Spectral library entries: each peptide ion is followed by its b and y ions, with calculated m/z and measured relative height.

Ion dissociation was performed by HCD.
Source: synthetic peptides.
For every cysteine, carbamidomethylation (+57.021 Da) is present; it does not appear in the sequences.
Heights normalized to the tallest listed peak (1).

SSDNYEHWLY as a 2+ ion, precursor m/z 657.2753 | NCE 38
175.071;0.640 <b(2)>
182.081;1.000 <y(1)>
290.098;0.130 <b(3)>
295.165;0.240 <y(2)>
404.141;0.070 <b(4)>
481.245;0.080 <y(3)>
567.205;0.100 <b(5)>
618.303;0.150 <y(4)>
696.247;0.070 <b(6)>
833.306;0.610 <b(7)>
1019.385;0.190 <b(8)>

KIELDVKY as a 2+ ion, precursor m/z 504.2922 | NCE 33
182.081;0.500 <y(1)>
242.186;0.167 <b(2)>
310.176;1.000 <y(2)>
371.229;0.167 <b(3)>
409.245;0.500 <y(3)>
484.313;0.167 <b(4)>
524.271;0.111 <y(4)>
599.340;0.722 <b(5)>
637.356;0.111 <y(5)>
698.408;0.500 <b(6)>
766.398;0.333 <y(6)>
826.503;0.111 <b(7)>
879.482;0.222 <y(7)>

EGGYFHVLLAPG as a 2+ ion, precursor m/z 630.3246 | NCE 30
173.092;1.000 <y(2)>
244.129;0.090 <y(3)>
691.283;0.060 <b(6)>
790.352;0.130 <b(7)>
903.436;0.120 <b(8)>
1016.520;0.150 <b(9)>
1087.557;0.250 <b(10)>

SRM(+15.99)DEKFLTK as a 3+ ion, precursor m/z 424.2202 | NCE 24
147.113;0.170 <y(1)>
244.140;0.010 <b(2)>
248.160;0.120 <y(2)>
254.660;0.040 <y(4) 2+>
318.126;0.020 <b(5) 2+>
318.708;0.080 <y(5) 2+>
361.245;0.060 <y(3)>
382.174;0.040 <b(6) 2+>
383.229;0.890 <y(6) 2+>
455.708;0.080 <b(7) 2+>
506.203;1.000 <b(4)>
508.313;0.310 <y(4)>
512.250;0.140 <b(8) 2+>
514.260;0.020 <y(8) 2+>
562.774;0.170 <b(9) 2+>
635.245;0.190 <b(5)>
636.408;0.050 <y(5)>
763.340;0.050 <b(6)>
765.451;0.010 <y(6)>
910.409;0.010 <b(7)>

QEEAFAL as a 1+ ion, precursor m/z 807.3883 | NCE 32
132.102;0.036 <y(1)>
203.139;0.164 <y(2)>
258.108;0.800 <b(2)>
350.207;0.109 <y(3)>
387.151;1.000 <b(3)>
458.188;0.655 <b(4)>
605.257;0.200 <b(5)>
676.294;0.127 <b(6)>

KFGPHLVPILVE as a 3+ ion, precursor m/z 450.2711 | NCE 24
148.060;0.810 <y(1)>
247.129;0.260 <y(2)>
390.232;0.050 <b(7) 2+>
438.758;0.200 <b(8) 2+>
495.300;0.620 <b(9) 2+>
551.842;1.000 <b(10) 2+>
601.376;0.190 <b(11) 2+>
680.388;0.010 <b(6)>
779.456;0.110 <b(7)>
989.593;0.140 <b(9)>
1102.677;0.110 <b(10)>

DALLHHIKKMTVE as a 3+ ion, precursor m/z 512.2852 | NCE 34
148.060;1.000 <y(1)>
187.071;0.730 <b(2)>
247.129;0.230 <y(2)>
300.155;0.300 <b(3)>
344.182;0.020 <b(6) 2+>
348.177;0.030 <y(3)>
413.239;0.030 <b(4)>
424.749;0.050 <y(7) 2+>
479.217;0.020 <y(4)>
493.279;0.330 <y(8) 2+>
528.819;0.030 <b(9) 2+>
550.298;0.070 <b(5)>
561.808;0.690 <y(9) 2+>
594.340;0.050 <b(10) 2+>
607.312;0.090 <y(5)>
618.350;0.550 <y(10) 2+>
644.863;0.070 <b(11) 2+>
674.892;0.570 <y(11) 2+>
687.357;0.070 <b(6)>
694.398;0.070 <b(12) 2+>
710.411;0.060 <y(12) 2+>
735.407;0.140 <y(6)>
800.441;0.030 <b(7)>
848.491;0.100 <y(7)>
985.550;0.150 <y(8)>
1122.609;0.010 <y(9)>